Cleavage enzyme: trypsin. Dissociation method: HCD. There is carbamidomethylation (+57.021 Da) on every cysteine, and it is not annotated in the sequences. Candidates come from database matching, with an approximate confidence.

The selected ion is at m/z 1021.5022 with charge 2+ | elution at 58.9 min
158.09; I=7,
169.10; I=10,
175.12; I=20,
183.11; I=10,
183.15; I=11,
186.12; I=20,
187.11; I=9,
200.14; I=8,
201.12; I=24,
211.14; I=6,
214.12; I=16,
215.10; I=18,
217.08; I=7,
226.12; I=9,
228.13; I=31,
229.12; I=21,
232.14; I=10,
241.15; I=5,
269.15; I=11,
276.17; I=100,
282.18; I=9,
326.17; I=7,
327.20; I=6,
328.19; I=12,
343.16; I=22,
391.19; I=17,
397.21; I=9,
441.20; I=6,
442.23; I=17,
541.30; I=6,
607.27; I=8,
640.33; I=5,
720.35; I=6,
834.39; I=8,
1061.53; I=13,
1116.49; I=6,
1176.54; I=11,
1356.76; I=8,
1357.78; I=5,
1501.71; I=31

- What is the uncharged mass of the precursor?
  Multiplying (m/z − 1.00728) by 2 gives a neutral mass of 2040.990 Da.

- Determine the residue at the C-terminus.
  Arginine, symbol R.

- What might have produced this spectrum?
  VDLNVPLDDNLNITDDTR - almost certain, 99%

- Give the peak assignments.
  y(1)-NH3 = 158.09, y(1) = 175.12, PL-CO internal = 183.15, NV-CO internal = 186.12, a(2) = 187.11, LN-CO internal = 200.14, DL-CO internal = 201.12, PL internal = 211.14, NV internal = 214.12, b(2) = 215.10, TD internal = 217.08, LN internal = 228.13, DL internal = 229.12, y(2) = 276.17, PLD internal = 326.17, LNV internal = 327.20, b(3) = 328.19, DLN internal = 343.16, y(3) = 391.19, PLDD internal = 441.20, b(4) = 442.23, b(5) = 541.30, y(5) = 607.27, y(6) = 720.35, y(7) = 834.39, y(9) = 1061.53, y(10) = 1176.54, y(13) = 1501.71

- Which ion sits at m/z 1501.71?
  m/z 1501.71 is assigned as y(13), that is, the last 13 residues (PLDDNLNITDDTR), charge 1+.